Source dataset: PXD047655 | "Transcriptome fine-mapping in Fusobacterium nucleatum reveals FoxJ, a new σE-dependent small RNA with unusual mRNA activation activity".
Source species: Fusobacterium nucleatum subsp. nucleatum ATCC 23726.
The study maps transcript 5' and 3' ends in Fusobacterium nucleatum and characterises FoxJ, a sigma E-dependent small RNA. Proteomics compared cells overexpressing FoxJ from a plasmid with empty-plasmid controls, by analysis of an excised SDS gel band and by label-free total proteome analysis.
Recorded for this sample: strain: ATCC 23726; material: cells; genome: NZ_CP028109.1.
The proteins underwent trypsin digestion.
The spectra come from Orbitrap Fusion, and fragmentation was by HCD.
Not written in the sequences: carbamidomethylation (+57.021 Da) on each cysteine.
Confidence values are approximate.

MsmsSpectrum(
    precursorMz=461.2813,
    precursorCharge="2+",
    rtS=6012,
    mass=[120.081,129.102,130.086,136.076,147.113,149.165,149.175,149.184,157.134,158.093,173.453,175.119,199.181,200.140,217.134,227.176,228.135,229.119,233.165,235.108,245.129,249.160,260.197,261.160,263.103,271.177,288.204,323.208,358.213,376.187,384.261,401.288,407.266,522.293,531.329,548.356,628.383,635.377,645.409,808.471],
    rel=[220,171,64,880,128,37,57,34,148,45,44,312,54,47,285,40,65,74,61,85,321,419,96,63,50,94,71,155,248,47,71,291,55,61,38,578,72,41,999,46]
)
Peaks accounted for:
645.409: y5
136.076: imm. Y
548.356: y4
249.160: a2
245.129: internal-PF
175.119: y1
401.288: y3
217.134: internal-PF-CO
358.213: internal-PFL
120.081: imm. F
323.208: y5²⁺
271.177: y2-NH3
628.383: y5-NH3
384.261: y3-NH3
288.204: y2
261.160: internal-FL
233.165: internal-FL-CO
199.181: internal-LL-CO
808.471: y6
158.093: y1-NH3
227.176: internal-LL
531.329: y4-NH3
Match: IYPFLLR [confident]
Mods: none
Molecular formula: C47H72N10O9
Calculated mass: 920.5484 Da
Precursor mass error: -0.4 ppm
Share of listed intensity explained: 80%
Source protein: SNF2 family N-terminal domain protein (HMPREF0397_0344, D5RAV9)
Protein's organism: Fusobacterium nucleatum
Precursor neutral mass: 920.548 Da